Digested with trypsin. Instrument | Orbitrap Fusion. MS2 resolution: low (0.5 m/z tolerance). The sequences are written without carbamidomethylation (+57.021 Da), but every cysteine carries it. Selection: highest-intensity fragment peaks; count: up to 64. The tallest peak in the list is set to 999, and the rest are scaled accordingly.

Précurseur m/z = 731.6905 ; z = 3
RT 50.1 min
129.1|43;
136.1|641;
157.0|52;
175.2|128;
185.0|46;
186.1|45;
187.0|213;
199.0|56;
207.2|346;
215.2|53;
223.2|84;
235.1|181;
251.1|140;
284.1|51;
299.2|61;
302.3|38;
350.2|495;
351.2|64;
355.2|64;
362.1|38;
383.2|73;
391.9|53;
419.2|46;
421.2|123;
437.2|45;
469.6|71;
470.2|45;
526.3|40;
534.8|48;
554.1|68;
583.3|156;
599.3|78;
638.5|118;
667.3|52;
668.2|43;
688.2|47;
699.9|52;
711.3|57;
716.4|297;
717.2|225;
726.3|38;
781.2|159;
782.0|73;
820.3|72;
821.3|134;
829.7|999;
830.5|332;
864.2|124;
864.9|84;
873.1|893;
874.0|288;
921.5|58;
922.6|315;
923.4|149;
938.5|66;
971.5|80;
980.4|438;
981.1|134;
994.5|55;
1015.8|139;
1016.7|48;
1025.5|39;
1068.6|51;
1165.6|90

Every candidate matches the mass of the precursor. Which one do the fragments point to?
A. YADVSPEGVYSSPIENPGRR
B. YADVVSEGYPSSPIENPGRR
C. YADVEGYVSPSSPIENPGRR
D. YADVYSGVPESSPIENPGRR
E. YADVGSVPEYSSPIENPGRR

Answer: A
Totals of matched b and y ions: 17 for A, 13 for B, 12 for C, 12 for D and 13 for E.

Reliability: 99%
Annotated peaks: y1 +R (175.2), y5 (599.3), y8 +PIE (938.5), y9 +S (1025.5), y11++ +YS (638.5), y12++ +V (688.2), y13++ +G (716.4), y14++ +E (781.2), y15++ +P (829.7), y16++ +S (873.1), y17++ +V (922.6), y18++ +D (980.4), y19++ +A (1015.8), b2 +YA (235.1), b3 +D (350.2), y6-NH3 (711.3), y8-NH3 (921.5), y16-H2O++ (864.2), a2 (207.2), y7++ or a4 (421.2), Y immonium (136.1), b3 iso1 (351.2)